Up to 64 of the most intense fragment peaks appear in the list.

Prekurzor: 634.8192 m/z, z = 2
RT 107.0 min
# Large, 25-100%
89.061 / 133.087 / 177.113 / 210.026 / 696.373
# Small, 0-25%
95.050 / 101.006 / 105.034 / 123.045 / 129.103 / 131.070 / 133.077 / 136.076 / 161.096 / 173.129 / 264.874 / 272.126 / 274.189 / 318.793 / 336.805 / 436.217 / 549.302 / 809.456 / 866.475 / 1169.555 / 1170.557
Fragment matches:
y4	436.22
y5 +I	549.30
y6 +F	696.37
y7 +L	809.46
y8 +G	866.48
y11 +GDM	1169.56
b3 +VGD	272.13
a2	129.10
y11 M+1	1170.56
Leading candidate: VGDMGLFISSSR
Confidence: very strong, 99%
Not ruled out: none found
Modified residues: none
Chemical formula: C54H89N15O18S
Calculated mass: 1267.6231 Da
Bonds covered: 7 of 11
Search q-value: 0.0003
Order taken from the database: G2-D3, S9-R12

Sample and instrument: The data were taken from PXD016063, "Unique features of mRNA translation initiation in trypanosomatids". Species in the dataset: Leishmania tarentolae and Trypanosoma cruzi strain CL Brener. Enzyme used for proteolysis: trypsin. Recorded on Q Exactive.